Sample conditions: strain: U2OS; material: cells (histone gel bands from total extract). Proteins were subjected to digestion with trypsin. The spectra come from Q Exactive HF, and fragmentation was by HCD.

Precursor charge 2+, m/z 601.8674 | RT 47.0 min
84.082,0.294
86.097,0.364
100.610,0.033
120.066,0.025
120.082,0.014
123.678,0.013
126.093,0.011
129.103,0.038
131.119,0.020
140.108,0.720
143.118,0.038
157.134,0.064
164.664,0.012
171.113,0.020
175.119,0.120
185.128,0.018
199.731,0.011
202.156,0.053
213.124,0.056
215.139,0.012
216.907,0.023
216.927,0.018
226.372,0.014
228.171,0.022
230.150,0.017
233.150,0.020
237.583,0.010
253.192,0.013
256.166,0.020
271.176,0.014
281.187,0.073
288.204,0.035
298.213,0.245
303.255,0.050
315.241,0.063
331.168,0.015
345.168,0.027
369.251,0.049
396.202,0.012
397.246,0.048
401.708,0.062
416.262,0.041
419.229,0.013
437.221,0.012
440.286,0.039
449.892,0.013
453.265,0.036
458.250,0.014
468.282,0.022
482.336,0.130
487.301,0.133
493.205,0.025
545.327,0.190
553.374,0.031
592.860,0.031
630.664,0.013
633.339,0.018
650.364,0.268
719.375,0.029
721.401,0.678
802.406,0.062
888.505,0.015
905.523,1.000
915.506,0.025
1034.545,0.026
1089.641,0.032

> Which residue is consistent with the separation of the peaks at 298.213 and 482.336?
The peaks are 184.123 apart, matching lysine (K) with propionylation with residue mass 184.121.

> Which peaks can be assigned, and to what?
- 175.119: y(1) +R
- 288.204: y(2) +I
- 416.262: y(3) +Q
- 487.301: y(4) +A
- 650.364: y(5) +Y
- 721.401: y(6) +A
- 905.523: y(7) +K[+56.0262]
- 453.265: y(7)++
- 1089.641: y(8) +K[+56.0262]
- 545.327: y(8)++
- 298.213: b(2) +LK[+56.0262]
- 482.336: b(3) +K[+56.0262]
- 553.374: b(4) +A
- 271.176: y(2)-NH3
- 633.339: y(5)-NH3
- 888.505: y(7)-NH3
- 281.187: b(2)-NH3
- 592.860: prec-H2O++
- 228.171: int(K[+56.0262]A-CO)
- 256.166: int(K[+56.0262]A)
- 369.251: int(K[+56.0262]K[+56.0262])
- 419.229: int(K[+56.0262]AY)
- 440.286: int(K[+56.0262]K[+56.0262]A)
- 86.097: Imm-L/I

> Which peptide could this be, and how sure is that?
LK[+56.0262]K[+56.0262]AYAQIR
Chance of being right: 90%

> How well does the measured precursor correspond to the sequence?
That is an error of +1.6 ppm, since the calculated m/z is 601.8664.

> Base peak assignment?
The ion y(7) accounts for m/z 905.523: the last 7 residues (KAYAQIR), charge 1+.

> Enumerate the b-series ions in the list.
b2, b3 and b4.